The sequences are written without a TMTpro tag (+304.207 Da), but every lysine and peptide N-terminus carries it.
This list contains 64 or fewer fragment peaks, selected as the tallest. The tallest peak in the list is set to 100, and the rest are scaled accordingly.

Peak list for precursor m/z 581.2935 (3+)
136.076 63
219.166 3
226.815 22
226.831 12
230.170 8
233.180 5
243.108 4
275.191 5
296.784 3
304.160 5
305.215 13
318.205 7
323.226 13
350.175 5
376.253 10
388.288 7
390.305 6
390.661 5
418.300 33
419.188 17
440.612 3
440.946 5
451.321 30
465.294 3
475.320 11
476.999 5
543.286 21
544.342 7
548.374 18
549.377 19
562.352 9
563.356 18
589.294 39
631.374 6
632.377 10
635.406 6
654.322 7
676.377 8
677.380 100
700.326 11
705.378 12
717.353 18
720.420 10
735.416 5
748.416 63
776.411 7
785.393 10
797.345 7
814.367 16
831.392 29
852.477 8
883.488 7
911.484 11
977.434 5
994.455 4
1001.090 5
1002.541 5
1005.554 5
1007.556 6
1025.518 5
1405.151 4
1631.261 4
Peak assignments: 304.160 y2; 419.188 y3; 589.294 y5; 717.353 y6; 831.392 y7; 994.455 y8; 418.300 b1; 475.320 b2; 562.352 b3; 677.380 b4; 748.416 b5; 911.484 b6; 1025.518 b7; 700.326 y6-NH3; 350.175 y6-H2O++; 814.367 y7-NH3; 977.434 y8-NH3; 544.342 b3-H2O; 390.305 a1; 720.420 a5; 883.488 a6; 243.108 NQ internal; 136.076 imm(Y); 305.215 intact tag
Candidates:
  IGSDAYNQGLS(fo)ER (0.90)
Molecular formula: C67[13C]7H117N19[15N]2O27; Calculated mass: 1740.8603 Da; Mass error: -1.0 ppm; Backbone bonds with an ion: 10 of 12; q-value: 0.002; Measured neutral mass: 1740.859 Da; Stretches of unproven order: G9-L10, E12-R13

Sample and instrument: Digestion: trypsin. Instrument | Orbitrap Fusion Lumos.